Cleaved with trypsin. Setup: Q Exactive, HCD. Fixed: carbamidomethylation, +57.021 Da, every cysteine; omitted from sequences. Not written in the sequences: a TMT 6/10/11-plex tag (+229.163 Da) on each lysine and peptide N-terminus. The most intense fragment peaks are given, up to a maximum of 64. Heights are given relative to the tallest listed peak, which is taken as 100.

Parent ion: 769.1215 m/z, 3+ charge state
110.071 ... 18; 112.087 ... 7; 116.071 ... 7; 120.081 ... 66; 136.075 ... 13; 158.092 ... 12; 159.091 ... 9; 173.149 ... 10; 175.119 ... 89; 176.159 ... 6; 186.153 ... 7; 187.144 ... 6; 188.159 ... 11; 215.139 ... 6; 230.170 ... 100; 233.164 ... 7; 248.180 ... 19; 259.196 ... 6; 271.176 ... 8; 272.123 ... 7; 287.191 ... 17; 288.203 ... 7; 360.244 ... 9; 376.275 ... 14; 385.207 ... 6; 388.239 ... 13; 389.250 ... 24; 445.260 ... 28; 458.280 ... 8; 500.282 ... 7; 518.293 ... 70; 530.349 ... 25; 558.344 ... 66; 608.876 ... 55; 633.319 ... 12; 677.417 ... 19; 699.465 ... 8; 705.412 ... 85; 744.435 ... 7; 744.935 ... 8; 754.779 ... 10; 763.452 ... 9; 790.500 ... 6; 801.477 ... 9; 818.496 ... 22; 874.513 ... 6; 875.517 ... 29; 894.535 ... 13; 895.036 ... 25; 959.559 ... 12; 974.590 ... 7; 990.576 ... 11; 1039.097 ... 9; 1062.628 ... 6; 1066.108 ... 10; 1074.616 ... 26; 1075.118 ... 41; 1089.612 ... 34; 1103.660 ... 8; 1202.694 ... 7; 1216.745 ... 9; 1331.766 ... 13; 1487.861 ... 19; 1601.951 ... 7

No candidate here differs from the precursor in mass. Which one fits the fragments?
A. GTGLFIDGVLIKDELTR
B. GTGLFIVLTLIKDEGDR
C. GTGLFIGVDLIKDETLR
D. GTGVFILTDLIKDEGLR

Pick C, GTGLFIGVDLIKDETLR. Match counts for b and y ions: 22 for A, 12 for B, 25 for C and 7 for D.

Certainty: 0.99
Labelled peaks:
| m/z | ion |
|---|---|
| 175.119 | y1 |
| 288.203 | y2 |
| 389.250 | y3 |
| 518.293 | y4 |
| 633.319 | y5 |
| 990.576 | y6 |
| 1103.660 | y7 |
| 1216.745 | y8 |
| 608.876 | y8(2+) |
| 1331.766 | y9 |
| 1487.861 | y11 |
| 744.435 | y11(2+) |
| 874.513 | y13(2+) |
| 959.559 | y15(2+) |
| 287.191 | b1 |
| 388.239 | b2 |
| 445.260 | b3 |
| 558.344 | b4 |
| 705.412 | b5 |
| 818.496 | b6 |
| 875.517 | b7 |
| 974.590 | b8 |
| 1089.612 | b9 |
| 1202.694 | b10 |
| 894.535 | b13(2+) |
| 158.092 | y1-NH3 |
| 271.176 | y2-NH3 |
| 500.282 | y4-H2O |
| 259.196 | a1 |
| 360.244 | a2 |
| 530.349 | a4 |
| 677.417 | a5 |
| 790.500 | a6 |
| 763.452 | prec-NH3(3+) |
| 187.144 | internal-TL-CO |
| 215.139 | internal-TL |
| 272.123 | internal-GVD |
| 385.207 | internal-IGVD |
| 112.087 | Imm-R-NH3 |
| 120.081 | Imm-F |
| 230.170 | whole tag |
| 744.935 | y11(2+) M+1 |
| 895.036 | b13(2+) M+1 |